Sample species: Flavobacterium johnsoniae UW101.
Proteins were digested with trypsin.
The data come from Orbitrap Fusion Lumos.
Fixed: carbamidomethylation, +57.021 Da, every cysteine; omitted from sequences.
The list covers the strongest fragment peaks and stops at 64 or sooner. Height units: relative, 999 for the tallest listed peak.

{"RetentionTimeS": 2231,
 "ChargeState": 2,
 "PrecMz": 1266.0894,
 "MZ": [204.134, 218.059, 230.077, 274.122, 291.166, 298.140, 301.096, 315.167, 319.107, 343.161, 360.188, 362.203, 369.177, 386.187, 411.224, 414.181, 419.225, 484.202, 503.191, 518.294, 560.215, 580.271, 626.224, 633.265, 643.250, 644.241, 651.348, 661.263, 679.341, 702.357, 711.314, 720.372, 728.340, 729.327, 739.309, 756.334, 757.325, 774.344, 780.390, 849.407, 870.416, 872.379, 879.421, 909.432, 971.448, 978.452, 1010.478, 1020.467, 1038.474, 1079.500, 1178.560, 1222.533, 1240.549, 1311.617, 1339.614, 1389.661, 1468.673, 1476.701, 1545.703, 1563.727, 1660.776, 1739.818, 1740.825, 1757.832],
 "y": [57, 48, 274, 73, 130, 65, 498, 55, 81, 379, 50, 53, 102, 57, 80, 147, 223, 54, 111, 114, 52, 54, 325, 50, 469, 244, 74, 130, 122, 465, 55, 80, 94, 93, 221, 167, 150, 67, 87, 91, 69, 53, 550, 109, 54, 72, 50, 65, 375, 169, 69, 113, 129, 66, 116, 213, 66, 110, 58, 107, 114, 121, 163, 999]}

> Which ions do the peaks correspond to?
| m/z | ion |
|---|---|
| 204.13 | y2 |
| 291.17 | y3 |
| 362.20 | y4 |
| 419.23 | y5 |
| 518.29 | y6 |
| 720.37 | y7 |
| 849.41 | y8 |
| 978.45 | y9 |
| 1079.50 | y10 |
| 1178.56 | y11 |
| 1389.66 | y13 |
| 1476.70 | y14 |
| 1563.73 | y15 |
| 1660.78 | y16 |
| 1757.83 | y17 |
| 879.42 | y17(2+) |
| 230.08 | b2 |
| 343.16 | b3 |
| 503.19 | b4 |
| 560.22 | b5 |
| 661.26 | b6 |
| 774.34 | b7 |
| 702.36 | y7-18 |
| 1739.82 | y17-18 |
| 870.42 | y17-18(2+) |
| 643.25 | b6-18 |
| 756.33 | b7-18 |
| 757.33 | b7-17 |
| 1222.53 | b12-17 |
| 315.17 | a3 |
| 633.27 | a6 |
| 218.06 | internal-CG |
| 274.12 | internal-IC |
| 301.10 | internal-CGT-18 |
| 319.11 | internal-CGT |
| 369.18 | internal-PPSS |
| 580.27 | internal-PPSSPN |
| 1740.83 | y17-18 13C |

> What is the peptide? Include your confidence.
DNICGTIPPSSPNVTEEW(+15.99)VGASGK
P(correct): 0.90

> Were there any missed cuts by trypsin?
There are none.

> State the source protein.
Hypothetical lipoprotein (Fjoh_2510, A5FGY9), residues 101 to 124.